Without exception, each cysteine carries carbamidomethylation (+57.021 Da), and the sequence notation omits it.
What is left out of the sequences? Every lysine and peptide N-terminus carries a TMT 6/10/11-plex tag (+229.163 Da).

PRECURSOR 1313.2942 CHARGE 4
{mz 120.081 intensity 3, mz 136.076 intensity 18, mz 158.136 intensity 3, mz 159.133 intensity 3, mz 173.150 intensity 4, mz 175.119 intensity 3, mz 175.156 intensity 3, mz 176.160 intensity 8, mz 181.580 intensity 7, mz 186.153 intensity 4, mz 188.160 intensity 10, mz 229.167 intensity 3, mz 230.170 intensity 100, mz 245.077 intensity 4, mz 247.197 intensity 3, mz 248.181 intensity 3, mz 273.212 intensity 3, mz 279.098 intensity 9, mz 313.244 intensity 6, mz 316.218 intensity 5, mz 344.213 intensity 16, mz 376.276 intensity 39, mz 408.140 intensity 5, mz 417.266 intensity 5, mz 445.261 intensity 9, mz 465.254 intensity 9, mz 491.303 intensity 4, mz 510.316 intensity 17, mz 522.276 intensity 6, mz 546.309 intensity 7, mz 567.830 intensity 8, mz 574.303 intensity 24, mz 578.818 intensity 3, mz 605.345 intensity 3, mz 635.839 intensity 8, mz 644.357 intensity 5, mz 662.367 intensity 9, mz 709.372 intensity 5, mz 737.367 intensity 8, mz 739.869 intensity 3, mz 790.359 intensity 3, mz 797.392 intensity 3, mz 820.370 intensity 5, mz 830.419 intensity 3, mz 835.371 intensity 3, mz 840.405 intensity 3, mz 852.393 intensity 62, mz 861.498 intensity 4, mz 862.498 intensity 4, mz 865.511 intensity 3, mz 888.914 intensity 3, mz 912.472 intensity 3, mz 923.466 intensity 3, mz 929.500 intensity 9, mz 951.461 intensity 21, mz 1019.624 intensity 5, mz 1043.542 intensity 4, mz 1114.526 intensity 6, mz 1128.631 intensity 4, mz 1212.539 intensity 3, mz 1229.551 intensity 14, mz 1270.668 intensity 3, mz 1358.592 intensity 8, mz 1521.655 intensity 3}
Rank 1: NTEYDVYDEYVNLGDQKNDDM(ox)S(ph)DDS(ph)NS(ph)CDDKGNDK
Posterior probability: 55%
Lower-ranked matches: NTEYDVYDEY(ph)VNLGDQKNDDM(ox)S(ph)DDSNS(ph)CDDKGNDK, 25%
The fragments leave the site open.
Ions assigned (best match): cleaved tag 230.170, b5 852.393, y1 376.276, b3 574.303, b6 951.461, immonium Y 136.076, y5(2+) 510.316, b1 344.213, b8 1229.551, y4 662.367, int YD 279.098, b2 445.261, b9 1358.592, y6(2+) 567.830, b4 737.367, a3 546.309, b7 1114.526, y5 1019.624, int EYD 408.140, a2 417.266, a1 316.218, a4 709.372, y4-18 644.357, y2 491.303, int DE 245.077, y9-98(2+) 739.869, b5-17 835.371, b10 1521.655, y3 605.345, a6 923.466

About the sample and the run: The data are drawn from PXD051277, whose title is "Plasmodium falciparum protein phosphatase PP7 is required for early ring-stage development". The sample was taken from Plasmodium falciparum 3D7. Conditions of this sample: strain: 3D7 DiCre PP7-HA:loxP; material: schizonts (saponin-lysed parasite pellet); medium: RPMI 1640 with Albumax II in human erythrocytes; extract: SMOAC phosphopeptide enrichment, basic reversed-phase fractionation; tmt channels: vehicle (DMSO) vs rapamycin-induced PP7 disruption, 5 each; fraction: fraction 4. The sample was digested using trypsin. Peptides were fragmented with HCD and the spectra were recorded on Orbitrap Eclipse.